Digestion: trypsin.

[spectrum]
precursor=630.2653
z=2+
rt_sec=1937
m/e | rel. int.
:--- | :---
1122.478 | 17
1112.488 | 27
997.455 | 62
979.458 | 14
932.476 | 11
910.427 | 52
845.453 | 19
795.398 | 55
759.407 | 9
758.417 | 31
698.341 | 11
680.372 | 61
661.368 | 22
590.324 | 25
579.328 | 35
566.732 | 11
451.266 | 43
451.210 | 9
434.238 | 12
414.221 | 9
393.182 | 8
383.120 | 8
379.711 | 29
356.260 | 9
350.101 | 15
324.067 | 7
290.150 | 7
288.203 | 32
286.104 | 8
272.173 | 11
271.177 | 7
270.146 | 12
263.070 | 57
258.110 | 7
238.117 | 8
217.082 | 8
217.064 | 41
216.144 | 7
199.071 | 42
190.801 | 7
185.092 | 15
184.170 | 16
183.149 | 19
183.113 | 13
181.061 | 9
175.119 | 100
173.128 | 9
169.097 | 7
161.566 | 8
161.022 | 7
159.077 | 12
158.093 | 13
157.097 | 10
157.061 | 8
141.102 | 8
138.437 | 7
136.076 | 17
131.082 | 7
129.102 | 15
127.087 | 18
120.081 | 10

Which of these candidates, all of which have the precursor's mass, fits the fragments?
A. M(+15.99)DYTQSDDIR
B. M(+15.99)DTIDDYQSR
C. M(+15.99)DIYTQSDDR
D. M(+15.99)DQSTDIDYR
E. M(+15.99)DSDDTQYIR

Answer: E (M(+15.99)DSDDTQYIR). Matched b and y fragment ions: 5 for A, 4 for B, 5 for C, 4 for D and 11 for E.

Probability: 0.99
Ions assigned: imm. Y 136.076 | y1-NH3 158.093 | y1 175.119 | b2-CH4SO 199.071 | DT internal 217.082 | b2 263.070 | y2-NH3 271.177 | b3-CH4SO 286.104 | y2 288.203 | b3 350.101 | y3-NH3 434.238 | y3 451.266 | y4 579.328 | y5 680.372 | y6 795.398 | y7 910.427 | y8-H2O 979.458 | y8 997.455 | y9 1112.488